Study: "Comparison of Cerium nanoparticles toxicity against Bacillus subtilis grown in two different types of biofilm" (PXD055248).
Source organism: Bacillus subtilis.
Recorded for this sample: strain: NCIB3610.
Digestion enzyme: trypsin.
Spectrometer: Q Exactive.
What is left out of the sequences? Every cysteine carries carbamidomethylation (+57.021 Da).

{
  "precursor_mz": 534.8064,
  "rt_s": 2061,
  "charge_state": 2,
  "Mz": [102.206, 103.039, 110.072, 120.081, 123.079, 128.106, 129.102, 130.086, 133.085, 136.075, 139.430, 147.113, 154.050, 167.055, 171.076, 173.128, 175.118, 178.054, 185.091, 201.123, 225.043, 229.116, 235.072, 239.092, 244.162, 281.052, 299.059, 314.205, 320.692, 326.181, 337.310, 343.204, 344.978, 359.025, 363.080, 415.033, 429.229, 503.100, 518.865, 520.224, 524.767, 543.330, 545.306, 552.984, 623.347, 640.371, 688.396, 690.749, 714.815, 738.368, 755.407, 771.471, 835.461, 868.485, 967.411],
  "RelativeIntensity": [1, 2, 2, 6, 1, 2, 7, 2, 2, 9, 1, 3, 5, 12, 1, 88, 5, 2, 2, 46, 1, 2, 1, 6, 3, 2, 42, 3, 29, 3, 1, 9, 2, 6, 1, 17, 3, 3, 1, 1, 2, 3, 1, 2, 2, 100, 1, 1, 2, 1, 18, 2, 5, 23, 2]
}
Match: SILDPSLPAR 0.50; alternatively SLLDPSLPAR 0.50
Observed mass: 1067.598 Da
What each peak is, taking the likeliest candidate:
a2+ 173.128
y1+ 175.118
PS internal 185.091
b2+ 201.123
LD internal 229.116
b3+ 314.205
y6++ 320.692
y3-NH3+ 326.181
y3+ 343.204
b4+ 429.229
y5+ 543.330
y6-NH3+ 623.347
y6+ 640.371
y7-NH3+ 738.368
y7+ 755.407
y8+ 868.485